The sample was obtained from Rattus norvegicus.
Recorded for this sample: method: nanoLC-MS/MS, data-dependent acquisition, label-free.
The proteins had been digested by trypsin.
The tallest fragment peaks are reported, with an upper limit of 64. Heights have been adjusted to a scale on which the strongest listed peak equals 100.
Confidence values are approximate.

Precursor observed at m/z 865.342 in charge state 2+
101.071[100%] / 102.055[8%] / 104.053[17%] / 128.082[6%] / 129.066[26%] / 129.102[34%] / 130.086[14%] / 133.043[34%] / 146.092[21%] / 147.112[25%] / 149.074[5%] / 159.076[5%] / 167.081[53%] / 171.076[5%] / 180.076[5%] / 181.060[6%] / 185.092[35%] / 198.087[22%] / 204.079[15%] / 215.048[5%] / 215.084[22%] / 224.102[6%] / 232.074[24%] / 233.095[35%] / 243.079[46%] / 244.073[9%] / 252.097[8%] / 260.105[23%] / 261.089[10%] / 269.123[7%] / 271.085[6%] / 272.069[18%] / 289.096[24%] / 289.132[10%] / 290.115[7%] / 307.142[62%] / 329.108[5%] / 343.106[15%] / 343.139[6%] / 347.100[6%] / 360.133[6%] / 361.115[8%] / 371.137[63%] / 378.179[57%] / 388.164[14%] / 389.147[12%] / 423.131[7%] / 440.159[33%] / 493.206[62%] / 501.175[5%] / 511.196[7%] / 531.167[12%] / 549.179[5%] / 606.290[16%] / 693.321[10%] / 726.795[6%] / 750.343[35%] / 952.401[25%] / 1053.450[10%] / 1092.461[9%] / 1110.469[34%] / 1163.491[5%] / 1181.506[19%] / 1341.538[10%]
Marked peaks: y1 147.112, y2 307.142, y3 378.179, y4 493.206, y5 606.290, y6 693.321, y7 750.343, y9 952.401, y10 1053.450, y11 1110.469, y12 1181.506, y13 1341.538, b2 261.089, b3 389.147, b4 549.179, y1-H2O 129.102, y1-NH3 130.086, y2-H2O 289.132, y2-NH3 290.115, y11-H2O 1092.461, y12-H2O 1163.491, y14-NH3(2+) 726.795, b2-H2O 243.079, b3-H2O 371.137, b4-H2O 531.167, a1 102.055, a2 233.095, int AG 129.066, int GT 159.076, int C(+57.02)A-CO 204.079, int C(+57.02)A 232.074, int MQ 260.105, int QC(+57.02) 289.096, int DAC(+57.02) 347.100, int QC(+57.02)A 360.133, imm. Q 101.071, imm. M 104.053, imm. C(cam) 133.043
Assignment: EMQC(+57.02)AGTSDGSIDAC(+57.02)K
Probability correct: 99%
Other contenders: -
PTMs: carbamidomethylation on C4 and carbamidomethylation on C15
Molecular formula: C65H108N20O29S3
Calculated mass: 1728.6753 Da
Share of listed intensity explained: 73%
Cleavages seen: 13 of 15
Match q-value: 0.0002
Protein's organism: Rattus norvegicus
Measured neutral mass: 1728.669 Da
Order taken from the database: E1-M2, S8-D9